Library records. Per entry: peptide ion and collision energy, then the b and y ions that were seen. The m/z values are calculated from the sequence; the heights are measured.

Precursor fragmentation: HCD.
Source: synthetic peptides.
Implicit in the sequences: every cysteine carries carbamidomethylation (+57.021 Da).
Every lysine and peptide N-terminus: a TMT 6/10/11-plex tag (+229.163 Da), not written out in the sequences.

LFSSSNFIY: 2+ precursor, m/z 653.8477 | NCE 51
182.081	5	y_1
343.254	100	b_1
490.323	65	b_2
577.355	48	b_3
664.387	38	b_4
751.419	20	b_5
865.462	14	b_6

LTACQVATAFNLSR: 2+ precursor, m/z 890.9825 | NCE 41
175.119	77	y_1
262.151	20	y_2
343.254	100	b_1
375.235	14	y_3
444.302	69	b_2
489.278	15	y_4
515.339	54	b_3
636.346	15	y_5
675.370	49	b_4
707.383	16	y_6
803.428	90	b_5
808.431	13	y_7
879.468	28	y_8
902.497	32	b_6
973.534	19	b_7
978.537	16	y_9
1074.582	10	b_8
1106.595	13	y_10
1145.619	5	b_9
1266.626	14	y_11
1292.687	1	b_10
1337.663	15	y_12
1406.730	2	b_11
1438.711	21	y_13
1606.846	6	b_13

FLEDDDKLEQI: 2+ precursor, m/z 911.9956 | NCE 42
377.239	100	b_1
490.323	35	b_2
619.365	26	b_3
661.356	14	b_7^2+
717.898	7	b_8^2+
734.392	36	b_4
782.419	10	b_9^2+
849.419	32	b_5
859.545	16	y_5
964.446	51	b_6
974.572	9	y_6
1204.626	4	y_8

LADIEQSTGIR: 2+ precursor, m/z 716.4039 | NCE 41
175.119	64	y_1
288.203	3	y_2
343.254	36	b_1
345.224	8	y_3
414.291	16	b_2
446.272	10	y_4
529.318	100	b_3
533.304	9	y_5
642.402	33	b_4
661.363	22	y_6
771.445	34	b_5
790.405	9	y_7
899.504	13	b_6
903.489	48	y_8
986.536	6	b_7
1018.516	8	y_9
1089.553	21	y_10
1144.605	4	b_9
1257.689	9	b_10